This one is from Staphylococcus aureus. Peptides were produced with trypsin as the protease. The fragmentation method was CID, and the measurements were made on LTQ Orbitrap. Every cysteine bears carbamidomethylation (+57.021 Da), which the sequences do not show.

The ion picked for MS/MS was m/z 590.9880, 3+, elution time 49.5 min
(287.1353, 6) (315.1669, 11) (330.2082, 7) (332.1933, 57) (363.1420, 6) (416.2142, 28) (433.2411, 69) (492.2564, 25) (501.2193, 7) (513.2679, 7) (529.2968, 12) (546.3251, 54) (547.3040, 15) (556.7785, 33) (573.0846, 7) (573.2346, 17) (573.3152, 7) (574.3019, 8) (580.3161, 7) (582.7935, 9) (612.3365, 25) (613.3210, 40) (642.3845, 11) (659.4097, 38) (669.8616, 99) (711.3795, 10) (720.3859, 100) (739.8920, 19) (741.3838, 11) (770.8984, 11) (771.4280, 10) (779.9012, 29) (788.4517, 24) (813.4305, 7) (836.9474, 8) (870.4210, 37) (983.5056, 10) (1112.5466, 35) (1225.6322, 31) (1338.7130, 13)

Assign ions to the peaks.
332.1933 = y3, 433.2411 = y4, 546.3251 = y5, 659.4097 = y6, 330.2082 = y6++, 788.4517 = y7, 580.3161 = y10++, 779.9012 = y14++, 513.2679 = b5, 612.3365 = b6, 741.3838 = b7, 870.4210 = b8, 983.5056 = b9, 1112.5466 = b10, 1225.6322 = b11, 1338.7130 = b12, 315.1669 = y3-NH3, 416.2142 = y4-NH3, 529.2968 = y5-NH3, 642.3845 = y6-NH3, 771.4280 = y7-NH3, 770.8984 = y14-H2O++, 287.1353 = internal-TGQ, 501.2193 = internal-EELE

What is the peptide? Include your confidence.
VLDNAVEELELITGQK - 0.99